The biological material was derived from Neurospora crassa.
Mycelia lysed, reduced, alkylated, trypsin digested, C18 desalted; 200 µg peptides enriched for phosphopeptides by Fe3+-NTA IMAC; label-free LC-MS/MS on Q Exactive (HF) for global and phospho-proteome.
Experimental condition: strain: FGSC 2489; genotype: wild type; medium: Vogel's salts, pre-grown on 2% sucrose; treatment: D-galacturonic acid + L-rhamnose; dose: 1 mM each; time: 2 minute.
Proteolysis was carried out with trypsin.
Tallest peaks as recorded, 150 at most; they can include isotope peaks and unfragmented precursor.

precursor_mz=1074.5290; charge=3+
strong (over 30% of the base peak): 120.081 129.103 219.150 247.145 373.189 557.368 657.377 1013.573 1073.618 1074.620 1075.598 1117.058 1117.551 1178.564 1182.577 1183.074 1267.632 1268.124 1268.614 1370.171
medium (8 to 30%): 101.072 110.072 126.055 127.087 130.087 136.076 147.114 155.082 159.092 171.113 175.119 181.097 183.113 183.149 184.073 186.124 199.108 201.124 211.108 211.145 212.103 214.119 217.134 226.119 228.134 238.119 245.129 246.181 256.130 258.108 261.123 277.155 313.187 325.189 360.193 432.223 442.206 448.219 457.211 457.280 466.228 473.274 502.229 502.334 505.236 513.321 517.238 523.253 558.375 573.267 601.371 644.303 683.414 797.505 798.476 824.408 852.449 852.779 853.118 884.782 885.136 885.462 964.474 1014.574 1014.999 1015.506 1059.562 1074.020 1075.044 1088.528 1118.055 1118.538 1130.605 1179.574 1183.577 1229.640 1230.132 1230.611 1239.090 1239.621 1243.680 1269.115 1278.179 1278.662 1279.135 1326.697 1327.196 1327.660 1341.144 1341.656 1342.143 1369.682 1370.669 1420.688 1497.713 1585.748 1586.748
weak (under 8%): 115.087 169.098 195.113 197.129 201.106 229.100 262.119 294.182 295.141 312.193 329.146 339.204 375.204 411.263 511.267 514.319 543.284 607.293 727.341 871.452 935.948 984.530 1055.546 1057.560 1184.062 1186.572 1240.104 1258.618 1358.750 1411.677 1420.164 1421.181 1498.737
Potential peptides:
1. EVGPTGFGLMGFTWRPNPVPQEQAFATMR: highly likely
Modifications: none; Precursor mass error: +2.0 ppm; Explained intensity: 33%; Cleavages seen: 14 of 28; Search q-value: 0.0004; Protein match: Pyridoxal reductase (mig-9, Q7S2K8); Location: 8-36; Residues whose order the peaks leave open: E1-T5, P16-V19, P20-E22, Q23-M28
Peak annotations:
101.072  imm(Q)
120.081  imm(F)
159.092  imm(W)
175.119  y1
201.124  a2
211.108  b2-18
238.119  int(GPT-18)
256.130  int(GPT)
262.119  int(GFG)
294.182  int(PVP)
325.189  int(VPQ)
329.146  int(EQA)
375.204  int(GFGL)
466.228  b5-18
523.253  b6-18
607.293  y5-18
727.341  b8-18
824.408  y7
871.452  y15^2+
964.474  y16^2+
1014.999  y17^2+
1015.506  y17^2+ 13C
1088.528  y18^2+
1117.058  y19^2+
1117.551  y19^2+ 13C
1118.055  y19^2+ 13C2
1178.564  y10
1179.574  y10 13C
1182.577  y20^2+
1183.074  y20^2+ 13C
1183.577  y20^2+ 13C2
1230.611  y21-17^2+
1239.090  y21^2+
1258.618  y22-18^2+
1267.632  y22^2+
1268.124  y22^2+ 13C
1341.144  y23^2+
1341.656  y23^2+ 13C
1369.682  y24^2+
1411.677  y25-17^2+
1585.748  y14
1586.748  y14 13C